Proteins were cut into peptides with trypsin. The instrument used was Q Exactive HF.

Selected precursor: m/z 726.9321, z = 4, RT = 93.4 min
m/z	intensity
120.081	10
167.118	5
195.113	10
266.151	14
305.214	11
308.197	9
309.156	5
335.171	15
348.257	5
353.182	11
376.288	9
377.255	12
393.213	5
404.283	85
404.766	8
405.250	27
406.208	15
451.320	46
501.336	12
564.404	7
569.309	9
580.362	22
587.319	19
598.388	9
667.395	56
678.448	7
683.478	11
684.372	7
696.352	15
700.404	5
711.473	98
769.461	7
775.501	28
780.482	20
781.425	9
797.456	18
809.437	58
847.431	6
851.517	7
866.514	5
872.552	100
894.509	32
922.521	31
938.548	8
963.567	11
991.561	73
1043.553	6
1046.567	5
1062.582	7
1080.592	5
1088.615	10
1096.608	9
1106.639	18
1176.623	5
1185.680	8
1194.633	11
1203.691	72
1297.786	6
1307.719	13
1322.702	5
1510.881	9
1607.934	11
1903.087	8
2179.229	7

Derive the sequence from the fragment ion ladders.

Taking the precursor at m/z 726.9321 with its charge of 4+, we get a neutral mass of 2903.699 Da.

y series read C-terminus first; origin at water plus a proton (19.018):
y1 451.320: +432.302 = K(+304.21)
y2 580.362: +129.042 = E
y3 667.395: +87.033 = S
y4 780.482: +113.087 = L/I
y5 851.517: +71.035 = A
y6 938.548: +87.031 = S
y8 1106.639: +168.091 = a mass that would fit A + P
y9 1203.691: +97.052 = P
y? 1510.881: +307.190 = an unresolved gap
y? 1607.934: +97.053 = P
y? 1903.087: +295.153 = an unresolved gap
The last y ion falls 1001.62 short of MH+, which corresponds to an unresolved gap

From a start of one proton (1.007), the b ions read from the N-terminal end:
b1 404.283: +403.276 = V with the terminal +304.21
b2 501.336: +97.053 = P
b3 598.388: +97.052 = P
b4 711.473: +113.085 = L/I
b? 1297.786: +586.313 = an unresolved gap

Given the precursor mass, the b ion at 711.473 and the y ion at 1903.087 break bonds that are 291.15 apart: an unresolved gap

The steps fix (tmtpro)-VPPL[291.15 Da][295.153 Da]P[307.190 Da]P[168.091 Da]SALSEK(tmtpro), where a mass stands for residues that they leave open. Any L could be I.

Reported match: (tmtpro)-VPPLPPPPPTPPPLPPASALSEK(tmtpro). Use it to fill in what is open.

- PPP: calculated 291.158, observed 291.15
- PPT: calculated 295.153, observed 295.153
- PPL: calculated 307.190, observed 307.190
- PA: calculated 168.090, observed 168.091
Its calculated mass is 2903.702 Da, and the precursor gives 2903.699.

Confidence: 99%
Ion assignments:
711.473,b4
404.283,b1
1203.691,y9
667.395,y3
451.320,y1
894.509,y15-H2O 2+
405.250,internal-PPLP
580.362,y2
780.482,y4
587.319,internal-PPPPPT
1106.639,y8
266.151,internal-PPA
501.336,b2
683.478,a4
1607.934,y13
353.182,internal-PPAS
305.214,cleaved tag
195.113,internal-PP
598.388,b3
1510.881,y12
376.288,a1
308.197,internal-PPL
1903.087,y16
1185.680,y9-H2O
938.548,y6
851.517,y5
1297.786,b10
393.213,internal-PPPT
167.118,internal-PP-CO